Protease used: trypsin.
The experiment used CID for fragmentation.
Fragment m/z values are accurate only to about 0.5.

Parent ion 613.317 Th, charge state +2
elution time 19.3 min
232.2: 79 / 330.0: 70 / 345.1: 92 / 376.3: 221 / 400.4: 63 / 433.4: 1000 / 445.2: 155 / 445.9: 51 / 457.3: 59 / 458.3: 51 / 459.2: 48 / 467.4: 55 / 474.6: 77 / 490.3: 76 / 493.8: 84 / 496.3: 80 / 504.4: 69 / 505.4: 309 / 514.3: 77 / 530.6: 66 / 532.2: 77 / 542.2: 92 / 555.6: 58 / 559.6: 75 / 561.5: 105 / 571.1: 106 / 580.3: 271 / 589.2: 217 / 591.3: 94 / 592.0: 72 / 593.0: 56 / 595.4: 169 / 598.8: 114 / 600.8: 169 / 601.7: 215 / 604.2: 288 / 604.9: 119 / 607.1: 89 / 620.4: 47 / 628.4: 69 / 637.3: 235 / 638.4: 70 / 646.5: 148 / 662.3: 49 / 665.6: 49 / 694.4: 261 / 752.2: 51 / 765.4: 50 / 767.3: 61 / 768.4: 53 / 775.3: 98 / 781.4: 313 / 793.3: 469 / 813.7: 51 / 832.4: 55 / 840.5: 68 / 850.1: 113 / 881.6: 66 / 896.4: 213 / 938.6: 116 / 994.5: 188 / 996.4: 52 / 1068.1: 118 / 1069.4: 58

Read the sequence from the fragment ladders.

Precursor (2+) at m/z 613.317: neutral mass 1224.619 Da.

y ions in order from the C-terminus, measured from water plus a proton (19.018):
y1 376.3: +357.3 = K(+229.16)
y2 433.4: +57.1 = G
y3 580.3: +146.9 = F
y4 637.3: +57.0 = G
y5 694.4: +57.1 = G
y6 781.4: +87.0 = S
y7 896.4: +115.0 = D
Going from the last y ion to the whole peptide (MH+): 329.2 = an unassigned stretch

b series from the N-terminal end, starting value H+ (1.007):
b(n) 330.0: +329.0 = an unassigned stretch
b(n) 445.2: +115.2 = D
b(n) 532.2: +87.0 = S
b(n) 589.2: +57.0 = G
b(n) 646.5: +57.3 = G
b(n) 793.3: +146.8 = F
b(n) 850.1: +56.8 = G
From the final b ion to the full peptide (MH+, water subtracted): 357.5 = K(+229.16)

Reading, N- to C-terminus: [329.0 Da]DSGGFGK(+229.16) (unresolved stretches are given as masses).

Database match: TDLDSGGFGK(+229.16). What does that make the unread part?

329.0 = TDL (calculated 329.159)
Peptide mass: 1224.619 Da (calculated).

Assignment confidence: 99%
Fragment assignments:
| m/z | ion |
|---|---|
| 433.4 | y2 |
| 793.3 | b8 |
| 781.4 | y6 |
| 505.4 | y8²⁺ |
| 604.2 | precursor-H2O²⁺ |
| 580.3 | y3 |
| 694.4 | y5 |
| 637.3 | y4 |
| 376.3 | y1 |
| 589.2 | b6 |
| 896.4 | y7 |
| 445.2 | b4 |
| 646.5 | b7 |
| 850.1 | b9 |
| 571.1 | b6-H2O |
| 775.3 | b8-H2O |
| 514.3 | b5-H2O |
| 532.2 | b5 |
| 330.0 | b3 |
| 638.4 | y4 M+1 |
| 628.4 | b7-H2O |
| 832.4 | b9-H2O |
| 620.4 | y4-NH3 |